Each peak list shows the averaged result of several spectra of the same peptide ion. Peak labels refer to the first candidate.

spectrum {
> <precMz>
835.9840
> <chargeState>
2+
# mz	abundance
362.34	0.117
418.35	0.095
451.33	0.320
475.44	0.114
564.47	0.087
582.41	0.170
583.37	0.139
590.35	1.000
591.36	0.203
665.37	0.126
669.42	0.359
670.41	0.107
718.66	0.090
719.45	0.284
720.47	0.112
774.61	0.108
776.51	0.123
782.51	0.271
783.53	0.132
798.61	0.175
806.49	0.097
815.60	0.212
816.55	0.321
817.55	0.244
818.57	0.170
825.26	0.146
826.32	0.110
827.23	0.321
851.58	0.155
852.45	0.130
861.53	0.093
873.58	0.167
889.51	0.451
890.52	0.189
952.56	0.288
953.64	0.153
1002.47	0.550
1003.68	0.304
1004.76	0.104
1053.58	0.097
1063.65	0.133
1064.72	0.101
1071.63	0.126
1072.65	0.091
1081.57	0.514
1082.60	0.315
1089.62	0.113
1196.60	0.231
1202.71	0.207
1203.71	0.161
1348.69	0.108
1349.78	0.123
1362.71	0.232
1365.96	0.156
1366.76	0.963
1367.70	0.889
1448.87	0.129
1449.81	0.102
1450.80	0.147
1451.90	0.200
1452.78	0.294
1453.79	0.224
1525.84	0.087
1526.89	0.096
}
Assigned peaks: {"451.33": "y1 +K[+304.2054]", "582.41": "y2 +M", "669.42": "y3 +S", "782.51": "y4 +L", "952.56": "y6 +GI", "1081.57": "y7 +E", "1196.60": "y8 +D", "362.34": "b1 +[+304.2054]-G", "475.44": "b2 +L", "590.35": "b3 +D", "719.45": "b4 +E", "776.51": "b5 +G", "889.51": "b6 +I", "1002.47": "b7 +L", "1089.62": "b8 +S", "1063.65": "y7-H2O", "1071.63": "b8-H2O", "1202.71": "b9-H2O", "861.53": "a6", "827.23": "prec-H2O 2+", "591.36": "b3 iso1", "670.41": "y3 iso1", "720.47": "b4 iso1", "783.53": "y4 iso1", "890.52": "b6 iso1", "953.64": "y6 iso1", "1064.72": "y7-H2O iso1", "1072.65": "b8-H2O iso1", "1082.60": "y7 iso1", "1203.71": "b9-H2O iso1"}
Rank 1: [+304.2054]-GLDEGILSMK[+304.2054]
Match confidence: 0.99
Mods: an iTRAQ 8-plex tag on the N-terminus and an iTRAQ 8-plex tag on K10; Molecular formula: C59[13C]14H127N17[15N]2O22S; Theoretical neutral mass: 1669.9534 Da; Explained intensity: 52%; Backbone bonds with an ion: 9 of 9

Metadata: The sample derives from Arabidopsis thaliana. Note that fragmentation was by CID. Fragment masses are of low resolution, good to about 0.5 m/z.